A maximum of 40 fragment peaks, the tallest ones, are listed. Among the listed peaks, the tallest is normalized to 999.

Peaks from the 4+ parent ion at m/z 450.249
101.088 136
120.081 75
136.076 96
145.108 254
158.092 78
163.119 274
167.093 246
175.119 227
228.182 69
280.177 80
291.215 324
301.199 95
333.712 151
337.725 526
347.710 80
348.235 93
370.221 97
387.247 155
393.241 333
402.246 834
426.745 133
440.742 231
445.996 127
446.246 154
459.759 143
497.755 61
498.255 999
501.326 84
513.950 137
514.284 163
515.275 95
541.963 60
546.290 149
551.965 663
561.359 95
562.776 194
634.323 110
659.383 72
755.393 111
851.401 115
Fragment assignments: y1 +R 175.12; y3 +NK[iTRAQ4plex] 561.36; y4²⁺ +I 337.73; y5²⁺ +E 402.25; y6²⁺ +D 459.76; y8²⁺ +YE[Carbamidomethyl] 634.32; y9³⁺ +K[iTRAQ4plex] 513.95; b3²⁺ +[iTRAQ4plex]-NK[iTRAQ4plex]Y 347.71; b4²⁺ +E[Carbamidomethyl] 440.74; b5²⁺ +D 498.26; b6²⁺ +E 562.78; b9³⁺ +INK[iTRAQ4plex] 541.96; y1-NH3 158.09; y5-H2O²⁺ 393.24; precursor-NH3⁴⁺ 446.00; internal NK[iTRAQ4plex] 387.25; imm(Y) 136.08; whole tag 145.11; precursor-NH3⁴⁺ M+1 446.25; y9³⁺ M+1 514.28
Sequences that fit:
1) [iTRAQ4plex]-NK[iTRAQ4plex]YE[Carbamidomethyl]DEINK[iTRAQ4plex]R: good, 90%
Modifications: an iTRAQ 4-plex tag on the N-terminus, an iTRAQ 4-plex tag on K2, carbamidomethylation on E4 and an iTRAQ 4-plex tag on K9; Formula: C69[13C]9H128N21[15N]3O24; Calculated mass: 1796.9746 Da; Explained intensity: 62%; Cleavages seen: 8 of 9; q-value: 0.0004

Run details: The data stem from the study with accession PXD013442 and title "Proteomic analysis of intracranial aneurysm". Organism: Homo sapiens. The protease here was trypsin. Spectra were acquired by HCD fragmentation; the instrument was LTQ Orbitrap.